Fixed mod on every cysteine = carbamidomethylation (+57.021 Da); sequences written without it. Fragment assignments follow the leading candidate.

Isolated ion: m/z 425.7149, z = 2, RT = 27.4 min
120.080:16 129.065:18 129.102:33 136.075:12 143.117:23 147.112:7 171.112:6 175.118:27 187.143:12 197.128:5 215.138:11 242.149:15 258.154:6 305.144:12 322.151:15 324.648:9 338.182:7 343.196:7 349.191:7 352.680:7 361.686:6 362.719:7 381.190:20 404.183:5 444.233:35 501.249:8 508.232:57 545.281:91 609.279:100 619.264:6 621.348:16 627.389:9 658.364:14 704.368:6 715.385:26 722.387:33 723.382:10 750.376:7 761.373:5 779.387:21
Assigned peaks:
m/z 175.12: y1 +R
m/z 322.15: y2 +M[Oxidation]
m/z 508.23: y3 +W
m/z 609.28: y4 +T
m/z 305.14: y4²⁺
m/z 361.69: y5²⁺ +L
m/z 779.39: y6 +G
m/z 129.07: b2 +AG
m/z 242.15: b3 +L
m/z 343.20: b4 +T
m/z 258.15: y2-CH4SO
m/z 444.23: y3-CH4SO
m/z 545.28: y4-CH4SO
m/z 658.36: y5-CH4SO
m/z 352.68: y5-H2O²⁺
m/z 715.39: y6-CH4SO
m/z 761.37: y6-H2O
m/z 381.19: y6-H2O²⁺
m/z 143.12: int(GL-CO)
m/z 171.11: int(GL)
m/z 187.14: int(LT-CO)
m/z 197.13: int(LT-H2O)
m/z 215.14: int(LT)
Peptide: AGLTWM[Oxidation]R
Confidence: 0.99
Lower-ranked matches: -
Modified residues: oxidation on M6; Monoisotopic mass: 849.4167 Da; Precursor mass error: -1.7 ppm; Intensity explained: 73%; Backbone bonds with an ion: 6 of 6; From protein: Transcription termination factor 2 (CELE_F54E12.2, G5EEW5); Protein positions: 477-483; Observed mass: 849.415 Da; Order not fixed by the main ion series: none

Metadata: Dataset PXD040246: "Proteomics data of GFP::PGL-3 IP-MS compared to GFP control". Sample species: Caenorhabditis elegans. Recorded for this sample: material: embryos; treatment: heat stress (26 °C); extract: GFP-Trap immunoprecipitation. Proteins were digested with trypsin. MS/MS on Orbitrap Exploris 480, fragmentation by HCD.